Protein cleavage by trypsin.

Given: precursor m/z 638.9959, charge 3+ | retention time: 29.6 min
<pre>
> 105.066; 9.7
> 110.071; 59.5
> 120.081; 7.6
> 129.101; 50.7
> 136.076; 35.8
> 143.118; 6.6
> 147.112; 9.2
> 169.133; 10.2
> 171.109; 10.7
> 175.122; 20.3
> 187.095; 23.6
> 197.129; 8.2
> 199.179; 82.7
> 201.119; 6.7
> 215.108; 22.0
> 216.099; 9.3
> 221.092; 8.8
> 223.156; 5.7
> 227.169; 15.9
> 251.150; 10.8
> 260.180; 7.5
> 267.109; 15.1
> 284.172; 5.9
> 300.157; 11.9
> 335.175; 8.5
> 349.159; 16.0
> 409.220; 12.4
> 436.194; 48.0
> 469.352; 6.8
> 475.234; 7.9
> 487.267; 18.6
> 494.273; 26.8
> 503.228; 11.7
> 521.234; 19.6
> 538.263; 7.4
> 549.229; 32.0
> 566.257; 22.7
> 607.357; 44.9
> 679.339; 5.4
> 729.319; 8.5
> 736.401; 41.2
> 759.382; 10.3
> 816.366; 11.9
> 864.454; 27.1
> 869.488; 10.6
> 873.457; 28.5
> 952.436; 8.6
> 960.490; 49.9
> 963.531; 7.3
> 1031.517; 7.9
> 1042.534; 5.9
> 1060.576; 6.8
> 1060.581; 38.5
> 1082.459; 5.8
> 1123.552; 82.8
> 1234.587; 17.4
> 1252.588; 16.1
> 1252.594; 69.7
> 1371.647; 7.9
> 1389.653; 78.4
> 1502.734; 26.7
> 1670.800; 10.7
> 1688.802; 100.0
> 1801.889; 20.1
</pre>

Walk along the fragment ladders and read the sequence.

For precursor m/z 638.9959 and charge 3+: neutral mass 1913.966 Da.

y series, C-terminal end first, starting from the mass of water plus a proton (19.018):
y1 175.122: +156.104 = R
y ion 494.273: +319.151 = a gap, perhaps R + Y
y ion 607.357: +113.084 = L/I
y ion 736.401: +129.044 = E
y ion 873.457: +137.056 = H
y ion 960.490: +87.033 = S
y ion 1123.552: +163.062 = Y
y ion 1252.594: +129.042 = E
y ion 1389.653: +137.059 = H
y ion 1502.734: +113.081 = L/I
y ion 1688.802: +186.068 = a gap, perhaps W, or A + D, or E + G
y ion 1801.889: +113.087 = L/I
From the last y ion up to MH+: 113.08 = L/I

Reading, N- to C-terminus: LL[186.068]LHEYSHEL[319.151]R (unresolved stretches are given as masses). Any L could be I.

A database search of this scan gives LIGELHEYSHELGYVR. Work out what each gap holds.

GE weighs 186.064, for the gap of 186.068.
GYV weighs 319.153, for the gap of 319.151.
Calculated mass 1913.964 Da; observed 1913.966 Da.

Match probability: 0.99
Labelled peaks: y1+ (175.122), y4+ (494.273), y5+ (607.357), y6+ (736.401), y7+ (873.457), y8+ (960.490), y9+ (1123.552), y10+ (1252.594), y11+ (1389.653), y12+ (1502.734), y14+ (1688.802), y15+ (1801.889), y10-H2O+ (1234.587), y11-H2O+ (1371.647), y14-H2O+ (1670.800), a2+ (199.179), int(GY) (221.092), int(LH-CO) (223.156), int(LH) (251.150), int(HE) (267.109), int(IGE) (300.157), Imm-H (110.071), Imm-Y (136.076)